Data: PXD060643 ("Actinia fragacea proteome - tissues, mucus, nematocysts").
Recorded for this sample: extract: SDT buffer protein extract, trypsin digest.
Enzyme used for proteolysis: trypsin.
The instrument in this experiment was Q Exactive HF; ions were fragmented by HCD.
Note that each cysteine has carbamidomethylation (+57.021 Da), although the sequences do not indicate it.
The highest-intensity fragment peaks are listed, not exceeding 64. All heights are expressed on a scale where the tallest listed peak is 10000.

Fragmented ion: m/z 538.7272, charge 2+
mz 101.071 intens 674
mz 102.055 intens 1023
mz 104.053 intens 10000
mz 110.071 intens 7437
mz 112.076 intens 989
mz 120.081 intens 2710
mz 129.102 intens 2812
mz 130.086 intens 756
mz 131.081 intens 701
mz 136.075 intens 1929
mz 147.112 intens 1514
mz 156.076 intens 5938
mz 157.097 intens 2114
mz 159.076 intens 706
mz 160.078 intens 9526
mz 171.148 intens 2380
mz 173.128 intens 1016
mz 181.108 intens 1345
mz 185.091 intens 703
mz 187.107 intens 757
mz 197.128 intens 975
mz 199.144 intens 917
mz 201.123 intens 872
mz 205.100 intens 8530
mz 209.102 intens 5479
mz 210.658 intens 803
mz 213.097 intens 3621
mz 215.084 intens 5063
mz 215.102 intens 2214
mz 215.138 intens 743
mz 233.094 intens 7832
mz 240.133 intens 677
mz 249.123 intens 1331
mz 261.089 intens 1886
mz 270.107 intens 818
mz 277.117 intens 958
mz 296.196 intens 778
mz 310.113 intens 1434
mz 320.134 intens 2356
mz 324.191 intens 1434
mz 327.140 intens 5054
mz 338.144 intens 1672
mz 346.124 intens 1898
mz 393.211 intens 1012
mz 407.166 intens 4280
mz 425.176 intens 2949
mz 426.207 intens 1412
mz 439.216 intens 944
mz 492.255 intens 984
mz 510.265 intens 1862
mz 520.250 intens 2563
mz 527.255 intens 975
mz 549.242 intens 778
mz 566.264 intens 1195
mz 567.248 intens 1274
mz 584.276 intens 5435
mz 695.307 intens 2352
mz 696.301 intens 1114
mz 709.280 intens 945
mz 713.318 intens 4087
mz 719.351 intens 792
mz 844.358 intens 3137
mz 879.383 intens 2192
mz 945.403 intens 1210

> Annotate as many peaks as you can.
102.055 (immonium E), 104.053 (immonium M), 110.071 (immonium H), 131.081 (internal GT-CO), 156.076 (y1), 159.076 (internal GT), 173.128 (internal TV-CO), 201.123 (internal TV), 205.100 (a2), 213.097 (y2), 215.084 (b2-H2O), 233.094 (b2), 261.089 (internal ME), 310.113 (y3-NH3), 327.140 (y3), 346.124 (b3-H2O), 426.207 (y4), 527.255 (y5), 566.264 (y6-H2O), 567.248 (y6-NH3), 584.276 (y6), 695.307 (y7-H2O), 713.318 (y7), 844.358 (y8), 945.403 (y9)

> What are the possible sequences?
MTMEGTVNGH (very strong)

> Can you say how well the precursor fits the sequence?
Since the calculated m/z is 538.7286, the error works out to -2.6 ppm.

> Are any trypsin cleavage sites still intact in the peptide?
Zero missed sites.

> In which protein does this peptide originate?
GFP-like non-fluorescent chromoprotein FP595 (LOC116302120, A0A6P8ILA5, Actinia tenebrosa), residues 13 to 22; number of other genes with the same peptide: 5.

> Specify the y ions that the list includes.
y1, y2, y3, y4, y5, y6, y7, y8 and y9.